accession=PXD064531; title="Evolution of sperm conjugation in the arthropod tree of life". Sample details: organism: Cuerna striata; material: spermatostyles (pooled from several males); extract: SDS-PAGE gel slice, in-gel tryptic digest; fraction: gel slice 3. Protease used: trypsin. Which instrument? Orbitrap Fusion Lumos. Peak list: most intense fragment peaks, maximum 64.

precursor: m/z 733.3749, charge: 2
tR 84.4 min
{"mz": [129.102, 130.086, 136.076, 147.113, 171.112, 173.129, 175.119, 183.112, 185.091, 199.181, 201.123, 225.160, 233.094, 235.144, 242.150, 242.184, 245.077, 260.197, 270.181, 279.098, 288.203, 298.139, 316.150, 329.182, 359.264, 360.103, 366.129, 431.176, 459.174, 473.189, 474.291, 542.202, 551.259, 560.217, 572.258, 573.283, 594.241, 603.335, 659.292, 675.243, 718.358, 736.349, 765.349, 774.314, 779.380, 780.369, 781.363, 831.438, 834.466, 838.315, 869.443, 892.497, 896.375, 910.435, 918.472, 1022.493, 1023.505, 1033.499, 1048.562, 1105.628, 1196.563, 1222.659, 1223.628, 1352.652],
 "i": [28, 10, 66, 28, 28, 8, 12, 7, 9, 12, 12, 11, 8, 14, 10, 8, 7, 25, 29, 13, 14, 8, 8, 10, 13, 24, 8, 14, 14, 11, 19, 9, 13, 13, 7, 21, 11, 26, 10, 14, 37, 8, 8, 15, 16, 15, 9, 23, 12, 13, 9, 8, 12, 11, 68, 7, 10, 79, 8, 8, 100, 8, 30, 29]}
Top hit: LGVYDSLDEDVIK
Match probability: 99%
Molecular formula: C65H104N14O24
Precursor error: +0.3 ppm
Backbone bonds with an ion: 12 of 12
Protein match: ATP synthase subunit gamma (g.14673, A0A1B6G801)
Residues the ladder does not order: none
Identified fragments:
129.102  y1-H2O
130.086  y1-NH3
136.076  immonium Y
147.113  y1
171.112  b2
173.129  int. SL-CO
183.112  int. SL-H2O
201.123  int. SL
242.184  a3
245.077  int. DE
260.197  y2
270.181  b3
279.098  int. YD
298.139  int. DSL-H2O
316.150  int. DSL
359.264  y3
360.103  int. DED
366.129  int. YDS
431.176  int. DSLD
459.174  int. DEDV
473.189  int. LDED
474.291  y4
603.335  y5
718.358  y6
831.438  y7
918.472  y8
1033.499  y9
1196.563  y10
1352.652  y12